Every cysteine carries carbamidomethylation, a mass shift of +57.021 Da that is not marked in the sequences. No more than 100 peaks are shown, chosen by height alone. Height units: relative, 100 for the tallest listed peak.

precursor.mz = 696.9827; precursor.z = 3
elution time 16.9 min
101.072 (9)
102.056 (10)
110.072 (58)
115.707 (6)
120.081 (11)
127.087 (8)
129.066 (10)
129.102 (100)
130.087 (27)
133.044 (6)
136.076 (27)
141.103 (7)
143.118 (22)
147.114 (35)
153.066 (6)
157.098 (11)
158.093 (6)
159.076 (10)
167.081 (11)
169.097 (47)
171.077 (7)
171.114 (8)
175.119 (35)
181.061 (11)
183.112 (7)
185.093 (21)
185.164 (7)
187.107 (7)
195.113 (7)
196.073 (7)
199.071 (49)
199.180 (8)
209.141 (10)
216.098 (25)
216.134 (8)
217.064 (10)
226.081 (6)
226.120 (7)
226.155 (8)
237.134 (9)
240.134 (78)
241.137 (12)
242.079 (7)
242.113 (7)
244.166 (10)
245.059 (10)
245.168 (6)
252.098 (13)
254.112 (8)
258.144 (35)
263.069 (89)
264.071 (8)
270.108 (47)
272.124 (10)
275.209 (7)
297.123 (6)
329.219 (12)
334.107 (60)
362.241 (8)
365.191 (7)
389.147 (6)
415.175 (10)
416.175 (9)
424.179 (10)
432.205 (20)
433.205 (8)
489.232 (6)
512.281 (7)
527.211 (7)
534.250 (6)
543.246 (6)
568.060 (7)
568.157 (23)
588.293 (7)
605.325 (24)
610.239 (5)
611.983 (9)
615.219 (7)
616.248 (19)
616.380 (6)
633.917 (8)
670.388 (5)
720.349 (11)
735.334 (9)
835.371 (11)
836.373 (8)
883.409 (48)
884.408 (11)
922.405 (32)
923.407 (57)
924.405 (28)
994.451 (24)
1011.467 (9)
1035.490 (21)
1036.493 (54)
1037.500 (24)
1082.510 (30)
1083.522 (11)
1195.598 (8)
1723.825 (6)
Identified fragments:
mz,ion
147.11,y1
275.21,y2
362.24,y3
605.33,y5
720.35,y6
883.41,y7
1011.47,y8
1082.51,y9
1195.60,y10
263.07,b2
334.11,b3
129.10,y1-H2O
130.09,y1-NH3
588.29,y5-NH3
994.45,y8-NH3
199.07,b2-CH4SO
245.06,b2-H2O
270.11,b3-CH4SO
254.11,internal-PSS-H2O
272.12,internal-PSS
101.07,imm. Q
102.06,imm. E
136.08,imm. Y
264.07,b2 isotope
884.41,y7 isotope
1083.52,y9 isotope
Best candidate: M(ox)DAPSSSTTLAQYDNESKK, 99%
Monoisotopic mass: 2087.9317 Da
Precursor error: -2.6 ppm
Explained intensity: 39%
Cleavages seen: 11 of 18
From protein: Cytoplasmic tyrosine-protein kinase BMX (BMX, P51813)
Organism: Homo sapiens
Observed mass: 2087.926 Da
Residues whose order the peaks leave open: M1-D2, P4-T9, N15-E16

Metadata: The sample analysed here came from Homo sapiens. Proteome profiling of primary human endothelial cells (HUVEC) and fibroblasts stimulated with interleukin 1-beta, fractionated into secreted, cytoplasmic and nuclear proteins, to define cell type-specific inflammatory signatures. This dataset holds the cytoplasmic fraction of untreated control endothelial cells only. Sample conditions: strain: HUVEC (primary human umbilical vein endothelial cells); material: endothelial cells; extract: cytoplasmic protein fraction; treatment: untreated control; method: Q Exactive, data-dependent acquisition, label-free. Enzyme: trypsin. These are HCD spectra.